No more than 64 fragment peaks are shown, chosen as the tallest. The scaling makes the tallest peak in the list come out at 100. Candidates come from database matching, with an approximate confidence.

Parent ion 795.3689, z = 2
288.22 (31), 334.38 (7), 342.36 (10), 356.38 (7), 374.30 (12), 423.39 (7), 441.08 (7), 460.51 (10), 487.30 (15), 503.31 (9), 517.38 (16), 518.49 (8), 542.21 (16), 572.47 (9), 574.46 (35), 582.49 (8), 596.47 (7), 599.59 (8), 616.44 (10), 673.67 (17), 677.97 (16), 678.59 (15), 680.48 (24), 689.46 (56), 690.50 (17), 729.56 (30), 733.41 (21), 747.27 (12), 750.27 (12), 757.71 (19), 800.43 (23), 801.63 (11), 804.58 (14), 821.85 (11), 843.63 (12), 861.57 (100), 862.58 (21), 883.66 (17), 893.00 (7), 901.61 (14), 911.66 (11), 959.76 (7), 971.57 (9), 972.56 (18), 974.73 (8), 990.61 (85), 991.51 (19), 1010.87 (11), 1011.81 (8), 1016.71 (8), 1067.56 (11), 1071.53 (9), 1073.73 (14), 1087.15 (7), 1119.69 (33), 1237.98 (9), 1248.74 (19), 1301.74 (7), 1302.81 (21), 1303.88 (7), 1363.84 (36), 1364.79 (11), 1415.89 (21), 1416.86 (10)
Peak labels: [(288.22, "y2 +LR"), (460.51, "y3 +D[Carbamidomethyl]"), (574.46, "y4 +N"), (689.46, "y5 +D"), (861.57, "y7 +AT"), (990.61, "y8 +E"), (1119.69, "y9 +E"), (1248.74, "y10 +E"), (1363.84, "y11 +D"), (342.36, "b3 +LLD"), (729.56, "b6 +EEE"), (800.43, "b7 +A"), (901.61, "b8 +T"), (1016.71, "b9 +D"), (1302.81, "b11 +ND[Carbamidomethyl]"), (1415.89, "b12 +L"), (843.63, "y7-H2O"), (972.56, "y8-H2O"), (582.49, "b5-H2O"), (883.66, "b8-H2O"), (572.47, "a5"), (690.50, "y5 isotope"), (862.58, "y7 isotope"), (991.51, "y8 isotope"), (1303.88, "b11 isotope"), (1364.79, "y11 isotope"), (1416.86, "b12 isotope")]
Best candidate: LLDEEEATDND[Carbamidomethyl]LR
ID confidence: weak
Could also be: LLDEEEATD[Carbamidomethyl]NDLR (very weak)
The doubt is over which residue is modified.
Measured neutral mass: 1588.723 Da

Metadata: Sample: Homo sapiens. BioID proximity biotinylation was used to map the in-cell neighbours of the invadopodia protein Tks5 in MDA-MB-231 breast cancer cells seeded on gelatin. Biotinylated proteins captured from cells expressing full-length Tks5-BirA*, PX-domain-deleted Tks5-BirA* (short form, not localized to invadopodia) or BirA* alone were compared by label-free quantification, with biological duplicates each injected three times. Sample conditions: strain: MDA-MB-231; material: cells; extract: avidin pulldown of biotinylated proteins. Proteins were subjected to digestion with trypsin. The mass spectrometer used for acquisition was LTQ Orbitrap Velos. Fragment tolerance: 0.5 m/z.